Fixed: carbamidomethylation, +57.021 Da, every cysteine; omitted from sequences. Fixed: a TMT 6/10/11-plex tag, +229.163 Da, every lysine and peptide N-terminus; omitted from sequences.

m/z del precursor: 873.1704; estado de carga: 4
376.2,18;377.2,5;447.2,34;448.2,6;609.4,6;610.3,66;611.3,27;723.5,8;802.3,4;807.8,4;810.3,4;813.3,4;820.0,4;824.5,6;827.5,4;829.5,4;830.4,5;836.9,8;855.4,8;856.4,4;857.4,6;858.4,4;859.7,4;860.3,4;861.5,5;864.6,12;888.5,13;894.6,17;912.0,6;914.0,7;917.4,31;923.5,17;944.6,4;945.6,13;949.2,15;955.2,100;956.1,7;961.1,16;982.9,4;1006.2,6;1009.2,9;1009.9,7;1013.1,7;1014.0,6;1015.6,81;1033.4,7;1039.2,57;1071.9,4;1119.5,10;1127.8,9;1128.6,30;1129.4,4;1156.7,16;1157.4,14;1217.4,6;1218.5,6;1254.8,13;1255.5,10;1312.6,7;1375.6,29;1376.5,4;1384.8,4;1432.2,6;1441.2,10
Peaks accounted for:
- 376.2: y1 +K
- 447.2: y2 +A
- 610.3: y3 +Y
- 723.5: y4 +L
- 861.5: b4
- 1217.4: b7 +ENL
- 1375.6: b9 +SA
- 888.5: b13^2+
- 1127.8: b17^2+
- 1156.7: b18^2+ +G
- 1254.8: b20^2+ +PV
- 377.2: y1 isotope
- 448.2: y2 isotope
- 611.3: y3 isotope
- 1376.5: b9 isotope
Peptide call: WDS(ph)YENLSADGEVLHTQGPVDGSLYAK
Reliability: highly likely, 90%
Close rivals: WDSY(ph)ENLSADGEVLHTQGPVDGSLYAK (less likely, 5%)
Positional isomers that this scan does not fully resolve.
Modifications: phosphorylation on S3; Bond coverage: 11 of 26; Source protein: Tensin-3 (TNS3, Q68CZ2); Position in protein: 330-356; Taxon: Homo sapiens; Precursor neutral mass: 3488.652 Da

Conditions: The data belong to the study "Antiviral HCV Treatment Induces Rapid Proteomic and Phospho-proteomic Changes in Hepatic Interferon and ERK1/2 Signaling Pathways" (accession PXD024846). Organism of origin: Homo sapiens. Sample details: material: liver biopsy; clinical group: chronic hepatitis C virus infection; treatment: before and after direct-acting antiviral therapy mixed in TMT plex. The mass spectrometer was Orbitrap Fusion. Expect fragment mass errors of up to 0.5 m/z.